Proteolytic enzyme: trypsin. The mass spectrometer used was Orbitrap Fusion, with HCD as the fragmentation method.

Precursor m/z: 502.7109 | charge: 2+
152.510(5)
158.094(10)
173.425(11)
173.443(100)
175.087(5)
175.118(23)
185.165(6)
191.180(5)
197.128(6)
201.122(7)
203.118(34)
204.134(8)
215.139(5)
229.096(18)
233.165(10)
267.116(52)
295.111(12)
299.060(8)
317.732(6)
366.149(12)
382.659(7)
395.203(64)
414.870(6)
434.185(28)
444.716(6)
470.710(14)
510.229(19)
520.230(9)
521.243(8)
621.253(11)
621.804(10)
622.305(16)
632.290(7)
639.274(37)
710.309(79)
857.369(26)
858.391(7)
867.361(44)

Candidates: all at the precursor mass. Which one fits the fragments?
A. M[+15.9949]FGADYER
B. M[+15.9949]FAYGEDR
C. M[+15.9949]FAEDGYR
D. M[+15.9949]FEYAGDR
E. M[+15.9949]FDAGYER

C, peptide M[+15.9949]FAEDGYR. The counts of b and y ions that match are 4 for A, 6 for B, 8 for C, 4 for D and 4 for E.

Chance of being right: 99%
Labelled peaks: 158.094 y1-17 | 175.118 y1 | 267.116 a2 | 295.111 b2 | 366.149 b3 | 395.203 y3 | 470.710 parent-64^2+ | 510.229 y4 | 639.274 y5 | 710.309 y6 | 857.369 y7